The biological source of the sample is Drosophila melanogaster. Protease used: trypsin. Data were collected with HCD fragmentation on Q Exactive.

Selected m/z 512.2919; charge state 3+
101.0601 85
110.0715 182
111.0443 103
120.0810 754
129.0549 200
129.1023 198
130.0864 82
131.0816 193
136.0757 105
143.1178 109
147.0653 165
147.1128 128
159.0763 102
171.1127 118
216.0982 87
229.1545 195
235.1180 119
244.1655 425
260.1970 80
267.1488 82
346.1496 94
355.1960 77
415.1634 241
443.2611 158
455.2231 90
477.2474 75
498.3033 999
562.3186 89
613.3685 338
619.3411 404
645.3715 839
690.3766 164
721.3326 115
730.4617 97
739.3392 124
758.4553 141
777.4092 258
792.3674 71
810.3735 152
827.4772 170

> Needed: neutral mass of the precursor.
The expression (m/z − 1.00728) × 3 evaluates to 1533.854 Da.

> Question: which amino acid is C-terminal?
Residue: lysine (K).

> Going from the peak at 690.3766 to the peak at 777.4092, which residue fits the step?
Gap of 87.0326 observed, consistent with residue mass 87.0320 for serine (S).

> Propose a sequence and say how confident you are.
RLIDFLSAGSTNLK
Confidence: 99%

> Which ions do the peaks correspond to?
147.1128: y1; 260.1970: y2; 562.3186: y5; 619.3411: y6; 690.3766: y7; 777.4092: y8; 498.3033: b4; 645.3715: b5; 758.4553: b6; 129.1023: y1-H2O; 130.0864: y1-NH3; 827.4772: b7-H2O; 730.4617: a6; 131.0816: internal SA-CO; 159.0763: internal SA; 216.0982: internal TN; 120.0810: imm. F

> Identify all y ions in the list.
y1, y2, y5, y6, y7 and y8.

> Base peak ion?
m/z 498.3033 is identified as b4, representing the first 4 residues (RLID), charge 1+.

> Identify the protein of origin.
ATP-dependent RNA helicase p62 (Rm62, P19109), residues 414 to 427; the same sequence is also encoded elsewhere (other genes: 1).

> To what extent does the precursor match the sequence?
The calculated m/z comes out at 512.2911, for an error of +1.5 ppm.